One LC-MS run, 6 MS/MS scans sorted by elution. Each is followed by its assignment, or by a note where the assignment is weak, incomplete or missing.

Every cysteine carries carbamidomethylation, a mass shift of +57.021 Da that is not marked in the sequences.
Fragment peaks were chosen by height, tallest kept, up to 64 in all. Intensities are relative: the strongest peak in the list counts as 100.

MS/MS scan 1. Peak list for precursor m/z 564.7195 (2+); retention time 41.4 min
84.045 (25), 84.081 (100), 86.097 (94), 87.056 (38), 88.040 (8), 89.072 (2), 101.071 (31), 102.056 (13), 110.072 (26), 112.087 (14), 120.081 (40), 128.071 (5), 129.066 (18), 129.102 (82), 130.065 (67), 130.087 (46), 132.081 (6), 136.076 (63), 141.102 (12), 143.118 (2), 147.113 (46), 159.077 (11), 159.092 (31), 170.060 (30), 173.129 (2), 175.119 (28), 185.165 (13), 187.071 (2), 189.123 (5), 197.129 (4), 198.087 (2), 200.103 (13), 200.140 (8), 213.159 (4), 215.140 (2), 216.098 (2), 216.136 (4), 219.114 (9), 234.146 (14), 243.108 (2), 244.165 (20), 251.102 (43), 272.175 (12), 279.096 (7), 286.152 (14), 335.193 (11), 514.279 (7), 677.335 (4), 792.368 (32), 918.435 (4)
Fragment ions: none made
Best hit: no confident match

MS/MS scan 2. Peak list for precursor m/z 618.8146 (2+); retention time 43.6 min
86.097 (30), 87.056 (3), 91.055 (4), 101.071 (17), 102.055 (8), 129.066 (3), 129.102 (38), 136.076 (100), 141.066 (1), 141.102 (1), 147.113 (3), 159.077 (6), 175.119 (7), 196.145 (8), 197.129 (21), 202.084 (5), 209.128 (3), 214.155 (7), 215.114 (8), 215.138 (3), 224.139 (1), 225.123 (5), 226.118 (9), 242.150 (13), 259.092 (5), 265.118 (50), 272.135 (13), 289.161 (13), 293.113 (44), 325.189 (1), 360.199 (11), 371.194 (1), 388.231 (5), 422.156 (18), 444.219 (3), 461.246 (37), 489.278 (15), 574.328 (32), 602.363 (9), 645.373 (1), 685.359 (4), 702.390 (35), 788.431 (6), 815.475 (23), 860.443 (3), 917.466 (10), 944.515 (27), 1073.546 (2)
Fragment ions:
y1 +R	175.119
y7	815.475
y8 +E	944.515
b2 +YE	293.113
b3 +E	422.156
y2-NH3	215.114
a2	265.118
internal EE	259.092
imm L/I	86.097
imm N	87.056
imm E	102.055
imm Y	136.076
Best hit: YEEENLKVGR (0.50)

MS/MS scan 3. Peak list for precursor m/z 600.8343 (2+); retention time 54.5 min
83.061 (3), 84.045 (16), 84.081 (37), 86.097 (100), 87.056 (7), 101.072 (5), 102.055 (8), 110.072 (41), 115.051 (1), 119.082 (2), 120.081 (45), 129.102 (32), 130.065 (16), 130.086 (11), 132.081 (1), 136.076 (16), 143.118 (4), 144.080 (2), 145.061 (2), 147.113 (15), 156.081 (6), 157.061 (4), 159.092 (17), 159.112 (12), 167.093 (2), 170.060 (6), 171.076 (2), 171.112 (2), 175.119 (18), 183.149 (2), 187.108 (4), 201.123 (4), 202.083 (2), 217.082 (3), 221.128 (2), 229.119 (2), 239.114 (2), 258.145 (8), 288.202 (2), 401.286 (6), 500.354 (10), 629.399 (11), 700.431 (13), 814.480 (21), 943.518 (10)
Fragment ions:
y1 +R	175.119
y2 +I	288.202
y3 +L	401.286
y4 +V	500.354
y5 +E	629.399
y6 +A	700.431
y7 +N	814.480
y8 +E	943.518
b2 +SG	145.061
b3 +L	258.145
imm E-H2O	84.045
imm L/I	86.097
imm N	87.056
imm E	102.055
Best hit: SGLENAEVLIR (0.99)
Elemental formula: C51H89N15O18 | Explained intensity: 43% | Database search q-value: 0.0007

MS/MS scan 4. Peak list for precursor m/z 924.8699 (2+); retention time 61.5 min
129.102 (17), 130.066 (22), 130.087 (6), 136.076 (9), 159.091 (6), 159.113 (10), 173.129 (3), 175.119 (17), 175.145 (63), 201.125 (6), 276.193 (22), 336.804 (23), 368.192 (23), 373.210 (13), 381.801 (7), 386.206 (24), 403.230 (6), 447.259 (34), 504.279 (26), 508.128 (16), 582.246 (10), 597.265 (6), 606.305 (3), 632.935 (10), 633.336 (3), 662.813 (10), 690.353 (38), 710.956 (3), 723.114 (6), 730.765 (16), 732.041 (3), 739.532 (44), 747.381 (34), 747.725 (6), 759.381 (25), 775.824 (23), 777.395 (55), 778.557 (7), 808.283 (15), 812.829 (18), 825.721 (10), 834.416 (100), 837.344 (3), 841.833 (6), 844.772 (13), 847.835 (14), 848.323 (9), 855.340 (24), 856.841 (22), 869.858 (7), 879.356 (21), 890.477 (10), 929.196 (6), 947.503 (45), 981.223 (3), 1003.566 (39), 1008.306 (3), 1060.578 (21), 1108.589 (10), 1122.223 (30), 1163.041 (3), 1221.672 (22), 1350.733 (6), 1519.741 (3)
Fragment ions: none made
Best hit: no confident match

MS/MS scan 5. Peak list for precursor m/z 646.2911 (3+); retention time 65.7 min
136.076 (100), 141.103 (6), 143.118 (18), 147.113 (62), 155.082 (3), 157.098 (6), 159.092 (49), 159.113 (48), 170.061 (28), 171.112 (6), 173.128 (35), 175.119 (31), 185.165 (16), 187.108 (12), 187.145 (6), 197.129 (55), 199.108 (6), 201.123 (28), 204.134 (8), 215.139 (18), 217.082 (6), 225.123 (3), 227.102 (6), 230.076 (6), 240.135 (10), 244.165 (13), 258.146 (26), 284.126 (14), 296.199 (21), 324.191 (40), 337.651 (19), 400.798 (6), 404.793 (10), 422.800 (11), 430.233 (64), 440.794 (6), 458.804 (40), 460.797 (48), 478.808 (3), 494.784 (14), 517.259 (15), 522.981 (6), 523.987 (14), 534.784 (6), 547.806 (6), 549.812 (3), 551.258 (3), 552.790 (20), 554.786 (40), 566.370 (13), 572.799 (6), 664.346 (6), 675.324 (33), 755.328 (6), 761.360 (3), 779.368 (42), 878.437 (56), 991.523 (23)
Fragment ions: none made
Best hit: no peptide assigned

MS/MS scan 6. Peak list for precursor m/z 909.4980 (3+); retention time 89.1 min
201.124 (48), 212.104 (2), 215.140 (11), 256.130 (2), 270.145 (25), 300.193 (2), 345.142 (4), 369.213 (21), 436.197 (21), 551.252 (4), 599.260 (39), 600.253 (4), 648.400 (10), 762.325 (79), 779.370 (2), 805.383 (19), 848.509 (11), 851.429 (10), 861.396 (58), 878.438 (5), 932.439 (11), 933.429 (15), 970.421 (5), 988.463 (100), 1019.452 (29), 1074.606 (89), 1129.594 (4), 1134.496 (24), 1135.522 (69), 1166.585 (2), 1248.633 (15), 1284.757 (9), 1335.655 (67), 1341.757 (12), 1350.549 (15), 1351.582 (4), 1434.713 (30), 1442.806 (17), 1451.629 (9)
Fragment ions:
y6	648.400
y8 +SL	848.509
y10 +PE	1074.606
y12 +PI	1284.757
y13 +G	1341.757
y14 +T	1442.806
b2 +SL	201.124
b3 +V	300.193
b4-H2O	369.213
internal TGP	256.130
Best hit: SLVSLDLSNNQLTGPIPESLTLSSLK (0.90)
Elemental formula: C119H204N30O42 | Explained intensity: 25% | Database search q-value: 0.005

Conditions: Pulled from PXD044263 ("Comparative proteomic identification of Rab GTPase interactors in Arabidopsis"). organism=Arabidopsis thaliana. The peptides come from proteins digested with trypsin. Source instrument: Q Exactive.